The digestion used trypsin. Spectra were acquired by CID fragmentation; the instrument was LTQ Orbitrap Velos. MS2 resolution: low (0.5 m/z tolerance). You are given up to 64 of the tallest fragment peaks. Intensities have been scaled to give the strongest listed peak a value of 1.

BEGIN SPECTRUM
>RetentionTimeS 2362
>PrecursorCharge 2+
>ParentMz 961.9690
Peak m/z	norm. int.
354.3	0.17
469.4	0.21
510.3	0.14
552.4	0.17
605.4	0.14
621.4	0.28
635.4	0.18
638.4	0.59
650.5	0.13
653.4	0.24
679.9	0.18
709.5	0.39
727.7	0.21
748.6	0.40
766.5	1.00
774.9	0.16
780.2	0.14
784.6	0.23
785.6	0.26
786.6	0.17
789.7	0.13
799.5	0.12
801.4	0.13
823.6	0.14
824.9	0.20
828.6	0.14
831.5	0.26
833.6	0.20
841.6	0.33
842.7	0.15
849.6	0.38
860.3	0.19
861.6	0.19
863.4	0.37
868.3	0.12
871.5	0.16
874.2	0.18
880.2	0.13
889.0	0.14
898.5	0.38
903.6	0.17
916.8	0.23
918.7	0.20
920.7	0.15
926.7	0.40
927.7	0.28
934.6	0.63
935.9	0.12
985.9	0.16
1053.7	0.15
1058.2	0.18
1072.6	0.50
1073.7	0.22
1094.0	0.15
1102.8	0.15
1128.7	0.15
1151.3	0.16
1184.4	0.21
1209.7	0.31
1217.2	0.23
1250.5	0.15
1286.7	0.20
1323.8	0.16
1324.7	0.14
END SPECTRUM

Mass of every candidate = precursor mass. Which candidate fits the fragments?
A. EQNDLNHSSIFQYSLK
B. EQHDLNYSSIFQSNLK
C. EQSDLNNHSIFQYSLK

Pick A, EQNDLNHSSIFQYSLK. In terms of matched b and y ions, the counts are 12 for A, 6 for B and 10 for C.

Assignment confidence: 99%
Peak labels:
638.4 → y5
1072.6 → y9
898.5 → y7
1209.7 → y10
621.4 → y5-NH3
785.6 → y6
1073.7 → y9 isotope
469.4 → b4-H2O
833.6 → b7-H2O or y14 2+
354.3 → b3-H2O
786.6 → y6 isotope
1323.8 → y11
510.3 → y4
1324.7 → y11 isotope
605.4 → y10 2+